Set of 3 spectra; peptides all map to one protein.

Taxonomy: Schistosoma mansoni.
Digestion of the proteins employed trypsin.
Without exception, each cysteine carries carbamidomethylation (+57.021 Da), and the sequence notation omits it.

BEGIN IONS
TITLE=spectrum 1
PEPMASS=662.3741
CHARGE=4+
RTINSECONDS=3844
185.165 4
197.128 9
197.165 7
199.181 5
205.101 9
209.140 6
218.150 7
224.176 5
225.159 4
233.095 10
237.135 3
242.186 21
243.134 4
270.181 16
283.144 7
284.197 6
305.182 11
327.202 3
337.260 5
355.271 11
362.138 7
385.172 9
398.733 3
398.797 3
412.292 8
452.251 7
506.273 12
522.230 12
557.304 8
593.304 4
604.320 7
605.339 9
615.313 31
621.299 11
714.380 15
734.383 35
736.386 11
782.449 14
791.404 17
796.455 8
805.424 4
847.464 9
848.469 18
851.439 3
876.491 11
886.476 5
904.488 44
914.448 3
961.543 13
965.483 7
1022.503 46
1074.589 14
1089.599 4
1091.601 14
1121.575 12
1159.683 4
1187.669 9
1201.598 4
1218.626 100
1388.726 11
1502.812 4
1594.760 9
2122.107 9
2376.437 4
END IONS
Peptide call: LKLGLPTADHVLGLPVGNHVYFSAK
Est. probability: 99%
Other contenders: none found
Annotated peaks: 197.128 [internal PV] | 209.140 [internal HV-CO] | 218.150 [y2] | 224.176 [b2-H2O] | 225.159 [b2-NH3] | 237.135 [internal HV] | 242.186 [b2] | 270.181 [internal VLG] | 284.197 [internal LGL] | 305.182 [y3] | 337.260 [b3-H2O] | 355.271 [b3] | 385.172 [internal PTAD] | 412.292 [b4] | 452.251 [y4] | 522.230 [internal PTADH] | 604.320 [internal PVGNHV] | 615.313 [y5] | 621.299 [internal PTADHV] | 714.380 [y6] | 851.439 [y7] | 965.483 [y8] | 1022.503 [y9] | 1089.599 [b21-NH3(2+)] | 1121.575 [y10] | 1201.598 [y11-NH3] | 1218.626 [y11] | 1388.726 [y13] | 2122.107 [y20]

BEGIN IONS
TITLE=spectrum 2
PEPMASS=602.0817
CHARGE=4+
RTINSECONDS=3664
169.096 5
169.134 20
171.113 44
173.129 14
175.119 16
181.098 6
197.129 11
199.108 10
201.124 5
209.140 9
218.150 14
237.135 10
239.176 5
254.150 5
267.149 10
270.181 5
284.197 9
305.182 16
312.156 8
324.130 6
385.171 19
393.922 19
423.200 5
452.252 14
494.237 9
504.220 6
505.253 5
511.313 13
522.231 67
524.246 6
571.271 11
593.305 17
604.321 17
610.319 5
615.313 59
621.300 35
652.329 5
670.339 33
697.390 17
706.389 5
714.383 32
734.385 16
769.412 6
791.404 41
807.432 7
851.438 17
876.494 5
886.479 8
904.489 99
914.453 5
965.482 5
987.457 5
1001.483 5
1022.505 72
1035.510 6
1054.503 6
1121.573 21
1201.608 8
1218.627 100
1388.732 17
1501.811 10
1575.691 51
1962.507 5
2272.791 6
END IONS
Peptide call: LGLPTADHVLGLPVGNHVYFSAK
Est. probability: 99%
Other contenders: none found
Annotated peaks: 169.134 [internal PV-CO] | 171.113 [b2] | 181.098 [internal PT-H2O] | 197.129 [internal PV] | 199.108 [internal PT] | 201.124 [y2-NH3] | 209.140 [internal HV-CO] | 218.150 [y2] | 237.135 [internal HV] | 254.150 [internal PVG] | 270.181 [internal VLG] | 284.197 [b3] | 305.182 [y3] | 324.130 [internal ADH] | 385.171 [internal PTAD] | 423.200 [internal ADHV] | 452.252 [y4] | 505.253 [internal PVGNH] | 522.231 [internal PTADH] | 604.321 [internal PVGNHV] | 615.313 [y5] | 621.300 [internal PTADHV] | 714.383 [y6] | 851.438 [y7] | 876.494 [a9] | 886.479 [b9-H2O] | 904.489 [b9] | 965.482 [y8] | 1022.505 [y9] | 1121.573 [y10] | 1201.608 [y11-NH3] | 1218.627 [y11] | 1388.732 [y13] | 1501.811 [y14]

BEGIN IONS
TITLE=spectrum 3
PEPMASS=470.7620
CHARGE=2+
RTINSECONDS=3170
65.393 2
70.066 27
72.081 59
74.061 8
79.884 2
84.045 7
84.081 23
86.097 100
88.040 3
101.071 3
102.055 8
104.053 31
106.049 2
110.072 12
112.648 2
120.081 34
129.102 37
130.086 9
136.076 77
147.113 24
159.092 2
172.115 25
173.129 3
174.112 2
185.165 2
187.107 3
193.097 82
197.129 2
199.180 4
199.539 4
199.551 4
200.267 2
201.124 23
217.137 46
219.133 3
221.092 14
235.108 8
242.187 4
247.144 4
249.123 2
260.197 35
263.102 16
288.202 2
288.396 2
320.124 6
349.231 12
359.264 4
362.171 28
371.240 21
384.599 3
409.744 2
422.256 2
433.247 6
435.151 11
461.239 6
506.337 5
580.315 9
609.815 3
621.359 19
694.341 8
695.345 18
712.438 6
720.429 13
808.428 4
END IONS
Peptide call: GYVDFVIK
Est. probability: 99%
Other contenders: none found
Annotated peaks: 72.081 [Imm-V] | 84.081 [Imm-K-NH3] | 86.097 [Imm-L/I] | 88.040 [Imm-D] | 120.081 [Imm-F] | 129.102 [y1-H2O] | 130.086 [y1-NH3] | 136.076 [Imm-Y] | 147.113 [y1] | 193.097 [a2] | 221.092 [b2] | 235.108 [internal DF-CO] | 242.187 [y2-H2O] | 247.144 [internal FV] | 260.197 [y2] | 263.102 [internal DF] | 359.264 [y3] | 362.171 [internal VDF] | 433.247 [y7-H2O(2+)] | 461.239 [internal VDFV] | 506.337 [y4] | 621.359 [y5] | 720.429 [y6]

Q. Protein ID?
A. NADH-cytochrome b5 reductase (G4LXR9).

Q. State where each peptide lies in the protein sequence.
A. LKLGLPTADHVLGLPVGNHVYFSAK (63-87), LGLPTADHVLGLPVGNHVYFSAK (65-87), GYVDFVIK (107-114).

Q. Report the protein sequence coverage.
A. A total of 33 of 304 residues (11%).